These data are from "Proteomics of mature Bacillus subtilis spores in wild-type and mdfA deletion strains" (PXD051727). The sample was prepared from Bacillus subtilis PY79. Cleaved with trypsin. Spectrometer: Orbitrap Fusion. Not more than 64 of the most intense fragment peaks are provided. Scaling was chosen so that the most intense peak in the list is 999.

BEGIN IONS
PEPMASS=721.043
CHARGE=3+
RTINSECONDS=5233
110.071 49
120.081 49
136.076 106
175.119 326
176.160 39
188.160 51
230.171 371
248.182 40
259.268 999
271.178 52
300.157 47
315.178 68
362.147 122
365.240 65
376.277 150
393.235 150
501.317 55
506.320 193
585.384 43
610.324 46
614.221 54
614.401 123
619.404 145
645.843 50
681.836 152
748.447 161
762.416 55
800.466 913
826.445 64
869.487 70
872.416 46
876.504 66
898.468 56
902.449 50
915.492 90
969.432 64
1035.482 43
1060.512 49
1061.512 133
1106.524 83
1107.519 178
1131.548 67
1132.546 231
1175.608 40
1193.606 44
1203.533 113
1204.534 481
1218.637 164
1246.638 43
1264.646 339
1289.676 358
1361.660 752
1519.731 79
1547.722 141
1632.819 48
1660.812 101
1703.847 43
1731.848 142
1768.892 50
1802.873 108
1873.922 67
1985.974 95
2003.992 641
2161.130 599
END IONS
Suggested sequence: no confident match
Measured neutral mass: 2160.107 Da